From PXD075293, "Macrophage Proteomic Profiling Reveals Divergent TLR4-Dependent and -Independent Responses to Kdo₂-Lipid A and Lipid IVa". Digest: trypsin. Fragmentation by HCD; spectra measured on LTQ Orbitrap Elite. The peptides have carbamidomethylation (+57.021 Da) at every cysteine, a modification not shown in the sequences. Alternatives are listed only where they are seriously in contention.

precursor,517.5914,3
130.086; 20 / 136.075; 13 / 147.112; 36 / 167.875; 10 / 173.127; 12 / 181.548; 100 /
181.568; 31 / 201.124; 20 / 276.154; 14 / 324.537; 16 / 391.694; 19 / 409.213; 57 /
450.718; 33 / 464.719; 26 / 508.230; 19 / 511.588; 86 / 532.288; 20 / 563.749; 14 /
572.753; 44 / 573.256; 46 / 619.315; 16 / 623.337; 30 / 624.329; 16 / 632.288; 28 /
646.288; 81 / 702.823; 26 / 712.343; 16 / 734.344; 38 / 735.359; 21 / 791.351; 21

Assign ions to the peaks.
147.11	y1 +K
623.34	y5
409.21	y7^2 +GH
532.29	b4
619.32	b5 +S
734.34	b6 +D
464.72	b8^2 +GH
508.23	b9^2 +S
572.75	b10^2 +E
646.29	b11^2 +F
702.82	b12^2 +L
130.09	y1-NH3
563.75	b10-H2O^2
511.59	precursor-H2O^3
573.26	b10^2+i

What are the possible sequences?
RDLFSDGHSEFLK (secure, 99%)

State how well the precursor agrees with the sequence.
Using the theoretical m/z of 517.5914, one obtains an error of -0.1 ppm.